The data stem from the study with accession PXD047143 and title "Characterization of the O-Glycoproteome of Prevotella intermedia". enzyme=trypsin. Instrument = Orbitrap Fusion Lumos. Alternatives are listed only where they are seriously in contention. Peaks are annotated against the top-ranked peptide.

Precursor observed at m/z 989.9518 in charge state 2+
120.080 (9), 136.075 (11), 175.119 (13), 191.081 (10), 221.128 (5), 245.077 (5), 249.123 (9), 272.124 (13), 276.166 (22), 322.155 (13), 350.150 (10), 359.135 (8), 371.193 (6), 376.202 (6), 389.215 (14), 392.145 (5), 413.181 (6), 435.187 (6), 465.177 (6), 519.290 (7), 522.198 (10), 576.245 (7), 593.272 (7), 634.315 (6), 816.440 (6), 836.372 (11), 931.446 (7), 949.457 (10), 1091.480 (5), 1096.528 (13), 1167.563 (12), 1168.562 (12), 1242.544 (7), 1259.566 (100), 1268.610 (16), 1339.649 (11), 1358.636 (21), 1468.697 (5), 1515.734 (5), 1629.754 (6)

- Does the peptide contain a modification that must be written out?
  Yes. To report: carbamidomethylation on C9.

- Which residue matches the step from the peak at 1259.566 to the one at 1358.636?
  The peaks are 99.070 apart, matching valine (V) with residue mass 99.068.

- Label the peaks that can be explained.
  1259.566 (y11); 1358.636 (y12); 389.215 (y3); 175.119 (y1); 272.124 (int(DGV)); 322.155 (a2); 136.075 (imm. Y); 350.150 (b2); 522.198 (b4); 359.135 (int(WDG)); 931.446 (y8); 1242.544 (y11-17); 1629.754 (y15); 465.177 (b3); 371.193 (int(ELQ)); 1091.480 (y9)

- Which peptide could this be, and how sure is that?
    YWDGVVPAC(cam)GELQDVDR, 99%
Likely co-fragmented peptide: FTFDEATAFISDDKDTR/2 at m/z 989.96, with 249.123 (b2); 276.166 (y2); 519.290 (y4); 634.315 (y5); 836.372 (y7); 949.457 (y8); 1096.528 (y9); 1167.563 (y10); 1268.610 (y11); 1339.649 (y12); 1468.697 (y13)